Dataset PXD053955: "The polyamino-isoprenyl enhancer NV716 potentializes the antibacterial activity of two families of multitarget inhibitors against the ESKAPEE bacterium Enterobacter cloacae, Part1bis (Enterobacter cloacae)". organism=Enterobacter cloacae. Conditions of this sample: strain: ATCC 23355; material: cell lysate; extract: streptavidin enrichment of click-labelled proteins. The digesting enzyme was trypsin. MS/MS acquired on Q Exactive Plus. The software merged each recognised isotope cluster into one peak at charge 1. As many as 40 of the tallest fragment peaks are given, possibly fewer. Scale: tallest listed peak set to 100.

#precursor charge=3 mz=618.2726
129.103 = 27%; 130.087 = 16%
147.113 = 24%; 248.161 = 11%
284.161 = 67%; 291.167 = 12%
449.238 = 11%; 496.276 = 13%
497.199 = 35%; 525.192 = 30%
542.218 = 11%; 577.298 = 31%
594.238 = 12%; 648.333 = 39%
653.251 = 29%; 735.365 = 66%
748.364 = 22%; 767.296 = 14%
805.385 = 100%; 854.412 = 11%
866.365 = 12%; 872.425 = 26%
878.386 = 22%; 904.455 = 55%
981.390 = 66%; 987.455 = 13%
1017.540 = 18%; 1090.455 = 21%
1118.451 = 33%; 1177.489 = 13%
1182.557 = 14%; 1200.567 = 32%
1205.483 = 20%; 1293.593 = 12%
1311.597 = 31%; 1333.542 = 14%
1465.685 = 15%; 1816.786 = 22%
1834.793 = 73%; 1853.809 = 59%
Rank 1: C(cam)PFHQ(-nh3)GGVDHSAGAGTGSK
ID confidence: 70%
Alternative assignments: nothing close
Marked peaks:
129.103 = 27% <y1-H2O>; 130.087 = 16% <y1-NH3>
147.113 = 24% <y1>; 248.161 = 11% <?>
284.161 = 67% <?>; 291.167 = 12% <y3>
449.238 = 11% <y5>; 496.276 = 13% <?>
497.199 = 35% <?>; 525.192 = 30% <?>
542.218 = 11% <b4>; 577.298 = 31% <y7>
594.238 = 12% <b11-H2O^2>; 648.333 = 39% <y8>
653.251 = 29% <b5>; 735.365 = 66% <y9>
748.364 = 22% <?>; 767.296 = 14% <b7>
805.385 = 100% <?>; 854.412 = 11% <y10-H2O>
866.365 = 12% <b8>; 872.425 = 26% <y10>
878.386 = 22% <?>; 904.455 = 55% <?>
981.390 = 66% <b9>; 987.455 = 13% <y11>
1017.540 = 18% <?>; 1090.455 = 21% <a10>
1118.451 = 33% <b10>; 1177.489 = 13% <a11>
1182.557 = 14% <y14-H2O>; 1200.567 = 32% <y14>
1205.483 = 20% <b11>; 1293.593 = 12% <y15-H2O>
1311.597 = 31% <y15>; 1333.542 = 14% <b13>
1465.685 = 15% <?>; 1816.786 = 22% <?>
1834.793 = 73% <?>; 1853.809 = 59% <?>